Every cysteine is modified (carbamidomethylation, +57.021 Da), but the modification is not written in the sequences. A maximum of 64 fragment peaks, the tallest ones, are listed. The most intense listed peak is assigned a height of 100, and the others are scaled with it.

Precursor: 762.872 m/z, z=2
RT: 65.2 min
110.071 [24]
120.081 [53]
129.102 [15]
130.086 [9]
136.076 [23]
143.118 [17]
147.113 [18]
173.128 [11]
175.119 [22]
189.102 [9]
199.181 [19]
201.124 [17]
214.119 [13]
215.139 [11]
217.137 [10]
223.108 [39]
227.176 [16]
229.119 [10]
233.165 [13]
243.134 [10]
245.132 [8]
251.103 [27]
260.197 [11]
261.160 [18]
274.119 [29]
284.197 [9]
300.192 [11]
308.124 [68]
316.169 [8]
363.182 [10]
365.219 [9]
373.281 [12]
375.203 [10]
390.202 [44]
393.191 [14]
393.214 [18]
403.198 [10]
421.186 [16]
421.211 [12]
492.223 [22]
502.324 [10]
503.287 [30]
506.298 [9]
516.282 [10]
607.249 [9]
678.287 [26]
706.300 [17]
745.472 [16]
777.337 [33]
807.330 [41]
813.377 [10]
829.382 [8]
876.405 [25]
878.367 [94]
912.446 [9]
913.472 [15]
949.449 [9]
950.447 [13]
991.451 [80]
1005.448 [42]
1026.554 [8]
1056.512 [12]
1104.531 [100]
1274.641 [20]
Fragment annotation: 175.12 y1; 363.18 y3; 492.22 y4; 607.25 y5; 678.29 y6; 807.33 y7; 878.37 y8; 991.45 y9; 1104.53 y10; 1274.64 y12; 251.10 b2; 308.12 b3; 421.21 b4; 403.20 b4-H2O; 516.28 b5-H2O; 223.11 a2; 393.21 a4; 199.18 internal IL-CO; 227.18 internal IL; 284.20 internal GIL; 136.08 immonium Y
Putative peptide: SYGILLAEADEMGR
Posterior probability: 99%
Competing matches: none in contention
PTMs: none
Chemical formula: C65H105N17O23S
Calculated mass: 1523.7290 Da
Explained intensity: 49%
Protein: Cobaltochelatase subunit CobN (cobN, A0A857DGR8)
Protein positions: 750-763
Protein's organism: Dehalobacter restrictus
Precursor neutral mass: 1523.729 Da
Residues whose order the peaks leave open: S1-Y2, M12-G13

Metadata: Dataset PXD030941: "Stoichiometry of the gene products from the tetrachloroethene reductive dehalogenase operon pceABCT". Species sampled: Dehalobacter restrictus. Digestion: trypsin. Fragmentation by HCD; spectra measured on Orbitrap Exploris 480.